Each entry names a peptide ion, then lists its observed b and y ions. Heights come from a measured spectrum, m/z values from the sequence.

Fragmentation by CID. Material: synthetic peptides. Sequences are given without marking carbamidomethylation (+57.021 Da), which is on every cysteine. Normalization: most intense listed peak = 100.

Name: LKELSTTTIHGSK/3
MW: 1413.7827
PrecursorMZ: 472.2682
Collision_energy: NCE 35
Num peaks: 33
147.113 3 y1
214.616 13 y4++
234.145 4 y2
242.186 26 b2
271.158 5 y5++
286.176 2 b5++
291.166 20 y3
321.682 12 y6++
336.700 2 b6++
371.229 16 b3
372.206 18 y7++
422.730 21 y8++
428.225 53 y4
437.748 3 b8++
466.246 41 y9++
484.313 5 b4
494.290 1 b9++
522.788 34 y10++
541.309 28 y5
562.819 18 b10++
571.345 5 b5
587.309 100 y11++
591.330 8 b11++
634.846 8 b12++
642.357 41 y6
651.357 46 y12++
672.393 7 b6
743.405 18 y7
773.440 4 b7
844.452 7 y8
874.488 4 b8
931.484 12 y9
987.572 2 b9

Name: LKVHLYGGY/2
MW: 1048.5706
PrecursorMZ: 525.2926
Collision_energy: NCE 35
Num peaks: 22
182.081 26 y1
239.103 18 y2
239.660 3 b4++
242.186 22 b2
296.124 17 y3
341.255 16 b3
355.169 3 y6++
377.734 5 b6++
404.703 4 y7++
406.245 20 b7++
434.756 41 b8++
459.187 67 y4
468.751 37 y8++
478.314 70 b4
572.271 39 y5
591.398 71 b5
709.330 46 y6
754.461 56 b6
808.399 100 y7
811.482 21 b7
868.504 31 b8
936.494 9 y8

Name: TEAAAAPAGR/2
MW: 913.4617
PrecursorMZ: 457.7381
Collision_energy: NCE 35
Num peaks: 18
175.119 4 y1
231.098 50 b2
232.140 4 y2
302.135 24 b3
303.178 7 y3
342.693 7 y8++
373.172 45 b4
400.230 89 y4
407.214 3 y9++
444.209 35 b5
471.267 63 y5
515.246 50 b6
542.305 72 y6
612.299 17 b7
613.342 57 y7
683.336 2 b8
684.379 100 y8
740.357 2 b9

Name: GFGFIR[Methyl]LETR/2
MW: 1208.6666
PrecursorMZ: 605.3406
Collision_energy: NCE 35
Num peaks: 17
175.119 2 y1
205.097 2 b2
262.119 3 b3
276.167 67 y2
401.251 1 y6++
405.209 3 y3
409.187 2 b4
503.296 3 y8++
518.293 8 y4
522.271 2 b5
576.830 19 y9++
692.388 3 b6
805.472 3 b7
934.515 100 b8
948.562 1 y7
1005.584 1 y8
1035.562 8 b9

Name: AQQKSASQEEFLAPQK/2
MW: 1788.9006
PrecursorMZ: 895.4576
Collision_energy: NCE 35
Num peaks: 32
328.162 7 b3
372.224 65 y3
415.212 1 b8++
443.261 29 y4
456.257 6 b4
543.289 10 b5
544.254 2 b10++
556.345 11 y5
614.326 10 b6
617.789 2 b11++
674.331 2 b12++
701.358 5 b7
703.414 20 y6
731.880 16 y13++
758.376 1 b14++
795.910 28 y14++
822.405 4 b15++
829.416 8 b8
832.456 17 y7
859.939 8 y15++
958.459 7 b9
961.499 17 y8
1087.501 11 b10
1089.557 10 y9
1176.589 38 y10
1234.570 9 b11
1247.627 33 y11
1334.659 78 y12
1347.654 35 b12
1418.691 100 b13
1462.754 13 y13
1590.812 3 y14

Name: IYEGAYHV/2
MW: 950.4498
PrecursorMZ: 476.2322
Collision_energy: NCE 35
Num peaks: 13
255.145 2 y2
277.155 44 b2
406.197 13 b3
417.693 4 b7++
418.208 9 y3
419.690 5 y7++
463.219 1 b4
489.246 3 y4
534.256 2 b5
546.267 34 y5
675.310 100 y6
834.378 1 b7
838.373 11 y7

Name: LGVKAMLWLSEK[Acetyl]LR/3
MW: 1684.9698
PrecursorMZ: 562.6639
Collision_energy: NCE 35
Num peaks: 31
175.119 6 y1
229.658 1 y3++
270.181 1 b3
288.203 18 y2
294.179 2 y4++
300.681 2 b6++
337.695 30 y5++
357.223 2 b7++
394.237 20 y6++
398.276 3 b4
450.262 40 b8++
458.309 24 y3
469.313 4 b5
487.277 15 y7++
506.804 70 b9++
543.819 14 y8++
550.320 16 b10++
587.351 26 y4
600.354 3 b6
614.842 16 b11++
674.383 100 y5
699.894 31 b12++
708.905 1 y11++
713.438 19 b7
756.436 37 b13++
758.439 2 y12++
786.950 2 y13++
787.467 19 y6
899.517 36 b8
1012.601 13 b9
1099.633 1 b10

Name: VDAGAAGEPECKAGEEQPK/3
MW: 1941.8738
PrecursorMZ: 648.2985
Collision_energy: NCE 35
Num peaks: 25
215.103 3 b2
244.166 2 y2
286.140 3 b3
315.658 5 y5++
343.161 1 b4
414.198 6 b5
485.235 9 b6
501.267 1 y4
523.750 5 y9++
542.257 1 b7
628.782 4 b13++
630.309 3 y5
636.798 31 y11++
671.299 5 b8
687.331 4 y6
701.319 8 y12++
721.814 1 b15++
729.830 98 y13++
758.368 2 y7
765.349 100 y14++
800.867 24 y15++
829.378 48 y16++
850.365 2 b17++
864.896 72 y17++
922.410 20 y18++

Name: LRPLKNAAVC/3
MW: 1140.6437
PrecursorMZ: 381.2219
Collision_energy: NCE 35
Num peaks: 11
179.048 30 y1
270.192 7 b2
278.117 6 y2
304.716 1 b5++
349.154 3 y3
367.245 2 b3
397.256 5 b7++
432.774 15 b8++
480.329 2 b4
482.309 100 b9++
534.234 3 y5

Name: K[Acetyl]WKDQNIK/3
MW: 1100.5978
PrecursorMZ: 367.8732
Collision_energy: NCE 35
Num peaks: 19
130.602 12 y2++
147.113 14 y1
243.147 5 b3++
260.197 8 y2
300.661 36 b4++
309.166 11 y5++
357.192 21 b2
373.214 40 y6++
374.240 18 y3
421.711 23 b6++
466.253 100 y7++
478.253 6 b7++
485.287 21 b3
502.298 11 y4
600.314 9 b4
617.325 23 y5
728.373 3 b5
745.420 2 y6
842.416 10 b6

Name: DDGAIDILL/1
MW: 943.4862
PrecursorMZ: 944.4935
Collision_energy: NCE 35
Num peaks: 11
358.270 3 y3
359.120 2 b4
472.204 4 b5
473.297 1 y4
586.381 3 y5
587.231 10 b6
657.418 3 y6
700.315 46 b7
714.440 3 y7
813.399 100 b8
829.467 2 y8

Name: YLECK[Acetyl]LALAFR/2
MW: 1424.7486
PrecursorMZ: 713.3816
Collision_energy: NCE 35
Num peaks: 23
277.155 13 b2
322.187 47 y2
393.224 100 y3
406.197 8 b3
430.771 2 y7++
506.309 74 y4
510.787 8 y8++
566.228 12 b4
575.308 29 y9++
577.346 82 y5
626.326 16 b10++
631.850 9 y10++
690.430 50 y6
736.333 14 b5
849.417 33 b6
860.535 22 y7
920.455 48 b7
1020.566 51 y8
1033.539 67 b8
1104.576 44 b9
1149.609 49 y9
1251.644 24 b10
1262.693 1 y10

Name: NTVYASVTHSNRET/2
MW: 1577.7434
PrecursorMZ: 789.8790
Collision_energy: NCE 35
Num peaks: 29
315.166 13 b3
405.209 4 y3
422.699 1 y7++
478.230 6 b4
487.241 3 b9++
515.749 6 y9++
519.252 13 y4
530.757 9 b10++
549.267 5 b5
551.268 6 y10++
606.284 46 y5
632.799 40 y11++
636.299 4 b6
665.829 19 b12++
682.334 41 y12++
730.350 79 b13++
732.857 10 y13++
735.367 3 b7
743.343 54 y6
836.415 5 b8
844.391 100 y7
943.459 33 y8
973.474 12 b9
1030.491 72 y9
1060.506 10 b10
1101.528 61 y10
1174.549 4 b11
1264.592 60 y11
1363.660 7 y12